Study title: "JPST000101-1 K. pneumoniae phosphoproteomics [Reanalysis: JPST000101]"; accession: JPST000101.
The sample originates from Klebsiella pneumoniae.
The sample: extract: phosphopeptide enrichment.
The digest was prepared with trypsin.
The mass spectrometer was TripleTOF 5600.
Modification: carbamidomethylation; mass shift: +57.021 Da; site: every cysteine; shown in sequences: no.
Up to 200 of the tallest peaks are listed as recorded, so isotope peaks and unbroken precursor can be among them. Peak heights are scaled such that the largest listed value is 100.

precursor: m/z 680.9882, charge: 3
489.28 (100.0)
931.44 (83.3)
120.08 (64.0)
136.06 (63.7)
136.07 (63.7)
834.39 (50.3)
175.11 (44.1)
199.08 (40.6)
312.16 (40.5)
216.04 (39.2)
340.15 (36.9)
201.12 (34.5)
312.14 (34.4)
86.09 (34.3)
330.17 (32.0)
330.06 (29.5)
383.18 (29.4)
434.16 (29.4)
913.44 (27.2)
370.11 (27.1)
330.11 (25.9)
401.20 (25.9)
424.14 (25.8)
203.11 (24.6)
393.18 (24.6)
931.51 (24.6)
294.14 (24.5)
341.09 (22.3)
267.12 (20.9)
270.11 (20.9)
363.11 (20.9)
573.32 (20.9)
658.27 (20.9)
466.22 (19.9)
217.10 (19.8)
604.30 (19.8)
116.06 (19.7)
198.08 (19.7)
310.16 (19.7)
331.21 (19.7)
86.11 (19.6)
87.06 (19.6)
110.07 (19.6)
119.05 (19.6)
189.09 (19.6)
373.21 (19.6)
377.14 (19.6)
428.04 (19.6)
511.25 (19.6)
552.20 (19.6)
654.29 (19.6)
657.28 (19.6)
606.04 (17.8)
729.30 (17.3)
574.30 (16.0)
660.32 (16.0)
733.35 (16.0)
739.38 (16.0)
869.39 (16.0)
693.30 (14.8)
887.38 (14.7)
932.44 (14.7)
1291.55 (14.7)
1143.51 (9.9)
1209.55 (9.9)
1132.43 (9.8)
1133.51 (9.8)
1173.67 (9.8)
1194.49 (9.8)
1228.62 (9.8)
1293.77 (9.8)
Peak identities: 87.06 is imm(N), 120.08 is imm(F), 136.07 is imm(Y), 189.09 is a2, 294.14 is y6-NH3^2, 330.17 is b3, 331.21 is y3, 373.21 is a4, 401.20 is b4, 466.22 is y9^2, 489.28 is y5, 604.30 is y6, 733.35 is y7, 834.39 is y8, 913.44 is y9-H2O, 931.44 is y9, 932.44 is y9 M+1, 1209.55 is y11
Interpretation: ESLAIFGNDYPTEDGTGVR
Assignment confidence: high
Modifications: none | Mass error: -0.4 ppm | Explained intensity: 34% | Backbone bonds with an ion: 9 of 18